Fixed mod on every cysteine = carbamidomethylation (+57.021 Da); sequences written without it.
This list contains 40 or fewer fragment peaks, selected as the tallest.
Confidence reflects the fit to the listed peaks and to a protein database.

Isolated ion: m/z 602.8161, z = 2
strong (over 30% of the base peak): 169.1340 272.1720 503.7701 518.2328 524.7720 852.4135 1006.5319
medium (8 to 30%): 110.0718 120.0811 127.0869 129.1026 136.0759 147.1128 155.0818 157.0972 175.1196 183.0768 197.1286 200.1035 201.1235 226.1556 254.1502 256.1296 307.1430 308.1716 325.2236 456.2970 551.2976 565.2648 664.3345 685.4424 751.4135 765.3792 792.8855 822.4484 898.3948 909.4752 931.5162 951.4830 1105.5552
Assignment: VGPVSTVGMTEK, high
Modifications: none | Elemental formula: C51H89N13O18S | Monoisotopic mass: 1203.6169 Da | Matched intensity: 29% | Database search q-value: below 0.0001 | Observed mass: 1203.618 Da | Residues the ladder does not order: G8-E11
Annotated peaks:
y1+: 147.1128
y5+: 565.2648
y6+: 664.3345
y7+: 765.3792
y8+: 852.4135
y9+: 951.4830
y10++: 524.7720
y11+: 1105.5552
b2+: 157.0972
b3+: 254.1502
a2+: 129.1026
a3+: 226.1556
Another precursor seems to contribute: AQPSASLGVGYR [z=2] - y1+ 175.1196, b2+ 200.1035, y5+ 551.2976, y7+ 751.4135, y8+ 822.4484, y9+ 909.4752, y10+ 1006.5319

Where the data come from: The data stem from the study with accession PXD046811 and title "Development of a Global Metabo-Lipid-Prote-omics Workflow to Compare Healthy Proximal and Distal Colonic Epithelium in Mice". Species sampled: Mus musculus. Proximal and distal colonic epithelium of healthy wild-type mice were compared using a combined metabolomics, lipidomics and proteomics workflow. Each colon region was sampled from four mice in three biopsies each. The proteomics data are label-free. Sample conditions: genotype: wild type; health: healthy. The digesting enzyme was trypsin. The peptide ions were fragmented by HCD; the mass spectrometer was Q Exactive HF-X.